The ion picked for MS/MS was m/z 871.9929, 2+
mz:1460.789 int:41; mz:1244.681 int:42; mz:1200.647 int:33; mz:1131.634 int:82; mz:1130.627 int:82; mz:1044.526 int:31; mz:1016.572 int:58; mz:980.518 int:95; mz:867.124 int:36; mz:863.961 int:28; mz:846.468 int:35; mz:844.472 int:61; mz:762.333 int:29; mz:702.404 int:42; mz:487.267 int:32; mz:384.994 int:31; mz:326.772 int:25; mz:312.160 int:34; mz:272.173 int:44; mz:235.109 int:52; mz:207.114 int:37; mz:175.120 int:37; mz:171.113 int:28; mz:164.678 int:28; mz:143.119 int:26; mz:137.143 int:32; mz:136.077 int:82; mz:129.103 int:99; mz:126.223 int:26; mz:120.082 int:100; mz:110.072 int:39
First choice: AVIDTINGLTEQILSR
Probability: 0.90
Could also be: none in contention
Modifications: none
Chemical formula: C75H131N21O26
Precursor mass error: +7.9 ppm
Explained intensity: 24%
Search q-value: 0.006
Taxon: Acididesulfobacillus acetoxydans
Marked peaks: 143.119 a2; 171.113 b2; 175.120 y1; 846.468 y7; 1016.572 y9; 1130.627 y10; 1131.634 y10 isotope

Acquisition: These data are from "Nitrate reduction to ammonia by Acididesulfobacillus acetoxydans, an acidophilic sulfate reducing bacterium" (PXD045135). Species: Acididesulfobacillus acetoxydans. Recorded for this sample: strain: DSM 29876; material: cells; medium: anoxic basal medium with glycerol and yeast extract; time: mid-exponential phase; treatment: nitrate as electron acceptor (20 mM nitrate). For digestion, trypsin was used. Mass spectrometer Orbitrap Exploris 480, fragmentation HCD.